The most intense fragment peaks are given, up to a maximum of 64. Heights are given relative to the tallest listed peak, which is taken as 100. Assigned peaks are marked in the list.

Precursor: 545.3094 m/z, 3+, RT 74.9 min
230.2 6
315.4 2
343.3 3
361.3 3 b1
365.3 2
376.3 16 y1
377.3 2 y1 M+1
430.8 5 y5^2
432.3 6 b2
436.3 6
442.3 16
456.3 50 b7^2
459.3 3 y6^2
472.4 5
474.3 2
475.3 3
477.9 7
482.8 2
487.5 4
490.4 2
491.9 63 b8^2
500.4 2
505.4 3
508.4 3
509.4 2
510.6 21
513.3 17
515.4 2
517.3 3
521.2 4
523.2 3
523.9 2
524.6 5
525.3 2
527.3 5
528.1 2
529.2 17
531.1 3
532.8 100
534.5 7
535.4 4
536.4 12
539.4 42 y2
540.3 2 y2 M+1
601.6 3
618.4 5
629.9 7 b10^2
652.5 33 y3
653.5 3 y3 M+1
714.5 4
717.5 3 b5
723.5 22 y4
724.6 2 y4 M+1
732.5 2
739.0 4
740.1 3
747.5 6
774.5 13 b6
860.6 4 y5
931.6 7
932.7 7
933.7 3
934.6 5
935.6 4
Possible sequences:
  [TMT6plex]-MADIGGHAIYK[TMT6plex] (0.99)
Elemental formula: C68[13C]8H122N16[15N]2O19S
Theoretical neutral mass: 1632.9063 Da
Backbone bonds with an ion: 8 of 10
Protein match: Polyphosphoinositide phosphatase (FIG4, Q92562)
Location: 116-126
Protein's organism: Homo sapiens
Measured neutral mass: 1632.906 Da
Stretches of unproven order: D3-G5

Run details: In terms of species, the sample is from Homo sapiens. The sample: run type: fraction series; strain: Jurkat; material: cells; health: T-cell acute lymphoblastic leukemia cell line; time: 4 hours; tmt channels: vehicle (DMSO) x3, ALV1 1 µM, ALV2 1 µM; fraction: 21. Digest: trypsin. MS2 spectra: CID, acquired on Orbitrap Fusion Lumos. Fragment masses are of low resolution, good to about 0.5 m/z.